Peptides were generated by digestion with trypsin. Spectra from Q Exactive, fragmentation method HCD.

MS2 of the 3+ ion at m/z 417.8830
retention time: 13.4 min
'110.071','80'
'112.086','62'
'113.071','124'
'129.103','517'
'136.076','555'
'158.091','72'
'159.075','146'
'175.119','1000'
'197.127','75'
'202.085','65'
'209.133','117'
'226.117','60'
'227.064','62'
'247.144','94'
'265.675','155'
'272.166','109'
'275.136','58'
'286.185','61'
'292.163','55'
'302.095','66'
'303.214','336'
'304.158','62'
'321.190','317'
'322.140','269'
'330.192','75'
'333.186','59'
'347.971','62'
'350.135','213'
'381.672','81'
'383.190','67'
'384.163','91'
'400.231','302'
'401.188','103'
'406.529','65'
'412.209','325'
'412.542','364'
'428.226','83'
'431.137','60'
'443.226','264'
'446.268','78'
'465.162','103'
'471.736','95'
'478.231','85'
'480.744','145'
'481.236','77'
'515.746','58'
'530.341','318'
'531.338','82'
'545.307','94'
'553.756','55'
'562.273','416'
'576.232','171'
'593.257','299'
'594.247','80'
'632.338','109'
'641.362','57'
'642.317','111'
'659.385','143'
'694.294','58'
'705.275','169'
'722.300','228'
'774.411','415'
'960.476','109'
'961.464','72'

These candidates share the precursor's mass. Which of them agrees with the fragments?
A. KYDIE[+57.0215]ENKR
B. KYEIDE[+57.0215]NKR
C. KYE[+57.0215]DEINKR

Candidate C.

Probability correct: 0.90
Fragment assignments: 175.12: y(1) | 303.21: y(2) | 209.13: y(3)²⁺ | 530.34: y(4) | 265.68: y(4)²⁺ | 659.39: y(5) | 330.19: y(5)²⁺ | 774.41: y(6) | 960.48: y(7) | 480.74: y(7)²⁺ | 562.27: y(8)²⁺ | 292.16: b(2) | 478.23: b(3) | 593.26: b(4) | 722.30: b(5) | 158.09: y(1)-NH3 | 286.19: y(2)-NH3 | 400.23: y(3)-NH3 | 321.19: y(5)-H2O²⁺ | 471.74: y(7)-H2O²⁺ | 553.76: y(8)-NH3²⁺ | 275.14: b(2)-NH3 | 576.23: b(4)-NH3 | 705.28: b(5)-NH3 | 412.21: p-NH3³⁺ | 322.14: int YE[+57.0215]-CO | 350.14: int YE[+57.0215] | 465.16: int YE[+57.0215]D | 112.09: immonium R-NH3 | 136.08: immonium Y | 412.54: p-NH3³⁺+i